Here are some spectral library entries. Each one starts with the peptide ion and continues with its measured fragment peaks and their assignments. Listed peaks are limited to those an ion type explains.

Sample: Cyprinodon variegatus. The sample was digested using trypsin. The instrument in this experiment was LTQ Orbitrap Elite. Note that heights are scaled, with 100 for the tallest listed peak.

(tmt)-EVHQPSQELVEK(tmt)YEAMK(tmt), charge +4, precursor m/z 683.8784
101.071 27 Imm-Q, 110.071 45 Imm-H, 157.097 7 internal-PS-CO, 185.093 9 internal-PS, 216.098 7 internal-SQ, 230.170 67 intact tag, 295.140 9 internal-QPS-H2O, 298.174 18 b3(2+)
313.150 11 internal-QPS, 331.218 13 a1, 345.140 8 internal-SQE, 359.213 60 b1, 376.276 16 y1, 430.286 21 a2, 442.194 10 internal-PSQE, 458.281 100 b2
507.317 10 y2, 509.765 9 b7-NH3(2+), 567.344 57 a3, 578.353 20 y3, 595.339 99 b3, 678.883 10 y7(2+), 695.404 10 a4, 707.393 10 y4
723.398 74 b4, 784.958 17 y9(2+), 870.458 9 y5, 1227.713 13 y6, 1455.822 62 y8
Probability correct: 99%

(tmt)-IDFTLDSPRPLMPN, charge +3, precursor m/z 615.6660
104.053 8 Imm-M, 120.081 23 Imm-F, 133.061 8 y1, 213.087 21 y2-NH3, 230.114 100 y2, 230.170 43 intact tag, 343.254 13 b1, 458.281 62 b2
637.851 14 b9(2+), 686.381 14 b10(2+), 688.388 11 b4-H2O, 706.394 26 b4, 934.509 43 b6, 1021.545 10 b7
Probability correct: 99%